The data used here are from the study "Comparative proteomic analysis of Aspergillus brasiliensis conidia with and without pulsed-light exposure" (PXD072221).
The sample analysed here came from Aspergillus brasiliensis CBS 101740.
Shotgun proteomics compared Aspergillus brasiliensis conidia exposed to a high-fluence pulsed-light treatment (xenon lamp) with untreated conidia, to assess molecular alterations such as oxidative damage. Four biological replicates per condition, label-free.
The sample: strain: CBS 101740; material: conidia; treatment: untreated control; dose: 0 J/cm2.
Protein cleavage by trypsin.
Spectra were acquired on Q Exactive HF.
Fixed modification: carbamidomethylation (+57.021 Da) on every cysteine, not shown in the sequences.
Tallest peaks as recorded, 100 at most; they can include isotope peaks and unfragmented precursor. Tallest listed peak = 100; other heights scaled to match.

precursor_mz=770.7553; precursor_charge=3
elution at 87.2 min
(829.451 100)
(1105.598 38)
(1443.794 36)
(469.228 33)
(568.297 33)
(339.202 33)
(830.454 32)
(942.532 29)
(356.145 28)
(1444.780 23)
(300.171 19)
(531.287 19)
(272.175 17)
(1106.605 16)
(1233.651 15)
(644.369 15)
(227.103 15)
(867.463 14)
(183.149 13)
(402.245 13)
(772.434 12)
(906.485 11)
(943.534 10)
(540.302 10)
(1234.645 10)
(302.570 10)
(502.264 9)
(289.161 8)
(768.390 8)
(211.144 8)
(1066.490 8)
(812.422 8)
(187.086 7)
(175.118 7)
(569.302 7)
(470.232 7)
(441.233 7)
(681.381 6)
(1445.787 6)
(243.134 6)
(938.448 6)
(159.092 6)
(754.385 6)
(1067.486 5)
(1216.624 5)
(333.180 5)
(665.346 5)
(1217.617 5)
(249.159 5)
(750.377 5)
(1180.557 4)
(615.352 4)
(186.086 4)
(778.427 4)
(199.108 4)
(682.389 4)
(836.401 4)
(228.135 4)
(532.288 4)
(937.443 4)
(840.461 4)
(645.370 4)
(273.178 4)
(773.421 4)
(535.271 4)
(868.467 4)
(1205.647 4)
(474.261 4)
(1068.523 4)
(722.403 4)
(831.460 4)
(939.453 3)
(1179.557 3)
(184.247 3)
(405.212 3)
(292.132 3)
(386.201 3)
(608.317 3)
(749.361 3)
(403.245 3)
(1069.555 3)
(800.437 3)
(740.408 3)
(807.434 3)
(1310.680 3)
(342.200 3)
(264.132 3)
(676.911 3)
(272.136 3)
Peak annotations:
175.12: y(1)
289.16: y(2)
402.25: y(3)
531.29: y(4)
644.37: y(5)
772.43: y(6)
829.45: y(7)
942.53: y(8)
1105.60: y(9)
1233.65: y(10)
1443.79: y(12)
722.40: y(12)^2
300.17: b(2)
768.39: b(6)
867.46: b(7)
1205.65: b(10)
272.14: y(2)-17
812.42: y(7)-17
1216.62: y(10)-17
750.38: b(6)-18
272.18: a(2)
183.15: int(PI-28)
186.09: int(GQ)
199.11: int(PE-28)
211.14: int(PI)
227.10: int(PE)
228.14: int(LN)
243.13: int(EL)
339.20: int(PIQ)
342.20: int(ELV)
356.15: int(PEE)
405.21: int(IQY)
469.23: int(PEEL)
502.26: int(PIQY)
568.30: int(PEELV)
615.35: int(PIQYI)
665.35: int(PEELVP)
159.09: Imm-W
273.18: a(2) M+1
403.25: y(3) M+1
470.23: int(PEEL) M+1
532.29: y(4) M+1
569.30: int(PEELV) M+1
645.37: y(5) M+1
830.45: y(7) M+1
831.46: y(7) M+2
868.47: b(7) M+1
943.53: y(8) M+1
1106.61: y(9) M+1
1217.62: y(10)-17 M+1
1234.65: y(10) M+1
Sequence: LWPEELVPIQYIGQLELNR
Confidence: 99%
Could also be: n/a
Formula: C108H168N26O30
Monoisotopic mass: 2309.2420 Da
Precursor mass error: +0.9 ppm
Intensity explained: 78%
Backbone bonds with an ion: 13 of 18
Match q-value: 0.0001
Protein: Catalase (ASPBRDRAFT_35995, A0A1L9UYS1)
Position in protein: 310-328
Species: Aspergillus brasiliensis
Observed mass: 2309.244 Da
Order not fixed by the main ion series: L1-W2, P3-L6, P8-I9